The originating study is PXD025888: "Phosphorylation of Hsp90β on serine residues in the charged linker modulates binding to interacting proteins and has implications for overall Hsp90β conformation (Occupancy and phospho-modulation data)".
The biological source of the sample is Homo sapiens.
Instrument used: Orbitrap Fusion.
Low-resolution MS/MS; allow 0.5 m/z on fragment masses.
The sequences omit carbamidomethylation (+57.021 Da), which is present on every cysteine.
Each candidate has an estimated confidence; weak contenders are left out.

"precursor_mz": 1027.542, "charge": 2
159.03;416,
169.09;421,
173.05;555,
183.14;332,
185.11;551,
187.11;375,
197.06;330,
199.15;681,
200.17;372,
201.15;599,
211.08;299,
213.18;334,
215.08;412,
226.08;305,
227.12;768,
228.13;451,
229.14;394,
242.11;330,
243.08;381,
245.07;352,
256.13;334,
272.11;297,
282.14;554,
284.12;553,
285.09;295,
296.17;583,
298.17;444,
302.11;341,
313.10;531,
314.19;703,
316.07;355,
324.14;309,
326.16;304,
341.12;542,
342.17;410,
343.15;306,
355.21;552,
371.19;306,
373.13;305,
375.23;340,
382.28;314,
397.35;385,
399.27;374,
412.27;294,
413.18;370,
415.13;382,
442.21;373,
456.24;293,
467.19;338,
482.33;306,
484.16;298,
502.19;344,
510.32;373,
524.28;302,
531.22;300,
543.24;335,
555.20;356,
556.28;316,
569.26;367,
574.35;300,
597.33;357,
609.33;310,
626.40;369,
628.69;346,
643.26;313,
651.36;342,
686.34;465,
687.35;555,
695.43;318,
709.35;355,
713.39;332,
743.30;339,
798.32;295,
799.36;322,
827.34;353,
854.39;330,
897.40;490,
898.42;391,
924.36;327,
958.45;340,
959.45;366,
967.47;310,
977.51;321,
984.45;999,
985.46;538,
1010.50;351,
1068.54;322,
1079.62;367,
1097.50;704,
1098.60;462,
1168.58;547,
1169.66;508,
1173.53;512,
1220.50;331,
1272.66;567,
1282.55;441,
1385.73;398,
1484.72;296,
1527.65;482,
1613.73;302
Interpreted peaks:
355.21: y3
597.33: y5
897.40: y8
984.45: y9
1097.50: y10
1168.58: y11
1282.55: y12
227.12: b2
314.19: b3
643.26: b6
296.17: b3-H2O
510.32: b5-H2O
199.15: a2
484.16: y9-H2O++ or y9-NH3++
985.46: y9 M+1
1098.60: y10 M+1
1169.66: y11 M+1
Top hit: LISLTDENALSGNEELTVK[+8.0142] 0.98
Protein's organism: Homo sapiens
Observed mass: 2053.069 Da
Order taken from the database: L4-D6, G12-E14, E15-L16, T17-K19